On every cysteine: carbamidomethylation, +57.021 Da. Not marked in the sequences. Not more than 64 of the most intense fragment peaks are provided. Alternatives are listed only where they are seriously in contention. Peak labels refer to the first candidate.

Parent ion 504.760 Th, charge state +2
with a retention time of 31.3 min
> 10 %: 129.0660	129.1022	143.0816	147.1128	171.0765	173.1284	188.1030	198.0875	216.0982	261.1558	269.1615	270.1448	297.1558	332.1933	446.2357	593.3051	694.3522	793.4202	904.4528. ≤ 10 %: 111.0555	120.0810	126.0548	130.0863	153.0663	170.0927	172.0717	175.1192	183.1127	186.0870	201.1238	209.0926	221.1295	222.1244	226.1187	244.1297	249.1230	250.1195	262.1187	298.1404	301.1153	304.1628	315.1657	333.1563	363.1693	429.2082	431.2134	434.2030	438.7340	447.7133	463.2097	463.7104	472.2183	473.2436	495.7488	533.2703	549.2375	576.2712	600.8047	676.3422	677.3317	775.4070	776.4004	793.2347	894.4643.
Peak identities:
147.11  y1 +K
261.16  y2 +N
332.19  y3 +A
446.24  y4 +N
593.31  y5 +F
297.16  y5 2+
694.35  y6 +T
793.42  y7 +V
894.46  y8 +T
216.10  b2 +NT
315.17  b3 +V
677.33  b6 +TFN
129.10  y1-H2O
130.09  y1-NH3
244.13  y2-NH3
429.21  y4-NH3
676.34  y6-H2O
775.41  y7-H2O
776.40  y7-NH3
438.73  y8-H2O 2+
198.09  b2-H2O
298.14  b3-NH3
188.10  a2
495.75  precursor-H2O 2+
173.13  int(TV-CO)
183.11  int(TV-H2O)
186.09  int(NA)
201.12  int(TV)
221.13  int(TF-CO)
249.12  int(TF)
262.12  int(FN)
333.16  int(FNA)
363.17  int(TFN)
434.20  int(TFNA)
120.08  Imm-F
Rank 1: NTVTFNANK (prob. 0.99)
Mods: none
Monoisotopic mass: 1007.5036 Da
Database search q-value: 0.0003
Protein: TEP1-F (RvY_13322, A0A1D1VMF5)
Location: 1479-1487
Species: Ramazzottius varieornatus

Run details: Organisms in this study: Ramazzottius varieornatus and Hypsibius exemplaris. Protease used: trypsin. Note that the data were acquired on Orbitrap Exploris 480 with HCD fragmentation.